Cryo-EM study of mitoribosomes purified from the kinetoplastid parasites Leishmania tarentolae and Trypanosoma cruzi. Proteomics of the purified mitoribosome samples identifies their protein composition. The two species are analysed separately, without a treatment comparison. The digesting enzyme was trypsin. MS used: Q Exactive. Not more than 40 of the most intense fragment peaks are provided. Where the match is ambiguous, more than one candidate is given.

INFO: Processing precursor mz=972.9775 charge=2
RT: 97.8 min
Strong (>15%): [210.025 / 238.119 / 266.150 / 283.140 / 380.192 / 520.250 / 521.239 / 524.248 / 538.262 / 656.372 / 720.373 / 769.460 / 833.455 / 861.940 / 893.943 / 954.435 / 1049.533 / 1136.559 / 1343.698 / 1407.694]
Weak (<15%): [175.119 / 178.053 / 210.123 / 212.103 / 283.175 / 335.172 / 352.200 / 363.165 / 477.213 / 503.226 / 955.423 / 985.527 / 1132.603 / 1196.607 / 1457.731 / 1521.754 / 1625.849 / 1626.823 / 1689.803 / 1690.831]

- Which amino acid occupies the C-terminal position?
  The residue is arginine (R).

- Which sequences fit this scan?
  GTPPANPNFTDIPVTTM(ox)R
Assignment confidence: near certain
Alternatives: n/a

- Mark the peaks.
  175.119 y1; 524.248 y4; 720.373 y6; 833.455 y7; 1049.533 y9; 1196.607 y10; 1407.694 y12; 1521.754 y13; 893.943 y16++; 538.262 b6; 656.372 y6-CH4SO; 769.460 y7-CH4SO; 985.527 y9-CH4SO; 1132.603 y10-CH4SO; 1343.698 y12-CH4SO; 1457.731 y13-CH4SO; 861.940 y16-CH4SO++; 238.119 b3-H2O; 335.172 b4-H2O; 520.250 b6-H2O; 521.239 b6-NH3; 266.150 int PPA; 283.140 int PAN; 363.165 int NFT; 380.192 int PPAN

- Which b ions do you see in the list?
  b6.

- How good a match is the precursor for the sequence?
  The theoretical m/z is 972.9778, which gives an error of -0.3 ppm.

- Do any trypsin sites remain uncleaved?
  No site was missed.